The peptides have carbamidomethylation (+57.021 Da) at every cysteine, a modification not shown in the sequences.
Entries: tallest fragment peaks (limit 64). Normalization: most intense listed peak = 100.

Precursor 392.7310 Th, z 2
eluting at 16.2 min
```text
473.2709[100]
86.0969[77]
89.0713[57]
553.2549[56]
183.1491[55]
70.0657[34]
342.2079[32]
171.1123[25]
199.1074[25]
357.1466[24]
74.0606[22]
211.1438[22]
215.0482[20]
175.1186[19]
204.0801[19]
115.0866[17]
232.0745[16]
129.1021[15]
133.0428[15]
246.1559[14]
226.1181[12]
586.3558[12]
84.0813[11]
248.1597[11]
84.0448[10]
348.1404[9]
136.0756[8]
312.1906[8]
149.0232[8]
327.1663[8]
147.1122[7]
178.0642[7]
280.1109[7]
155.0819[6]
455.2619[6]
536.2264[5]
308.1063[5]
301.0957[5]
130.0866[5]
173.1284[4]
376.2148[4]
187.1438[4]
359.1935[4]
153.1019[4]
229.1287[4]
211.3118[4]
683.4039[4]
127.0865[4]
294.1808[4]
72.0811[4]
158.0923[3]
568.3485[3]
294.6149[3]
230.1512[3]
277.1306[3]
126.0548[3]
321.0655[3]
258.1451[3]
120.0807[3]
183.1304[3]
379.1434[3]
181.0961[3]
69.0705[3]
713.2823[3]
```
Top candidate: TPIPQTK (99%)
Calculated monoisotopic mass: 783.4491 Da | Matched intensity: 58% | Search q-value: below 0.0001 | Taxon: Mus musculus | Residues the ladder does not order: none
Peak identities: 70.0657 is imm. P, 74.0606 is a1, 84.0448 is imm. Q-NH3, 84.0813 is imm. K-NH3, 86.0969 is imm. L/I, 129.1021 is y1-H2O, 130.0866 is y1-NH3, 147.1122 is y1, 171.1123 is a2, 181.0961 is b2-H2O, 183.1491 is internal-PI-CO, 199.1074 is b2, 211.1438 is internal-PI, 226.1181 is internal-PQ, 230.1512 is y2-H2O, 248.1597 is y2, 294.1808 is b3-H2O, 312.1906 is b3, 327.1663 is internal-PQT, 342.2079 is y6^2, 359.1935 is y3-NH3, 376.2148 is y3, 455.2619 is y4-H2O, 473.2709 is y4, 568.3485 is y5-H2O, 586.3558 is y5, 683.4039 is y6

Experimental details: Taxonomy: Mus musculus. The proteins were cleaved with trypsin. Measured on Q Exactive HF (HCD).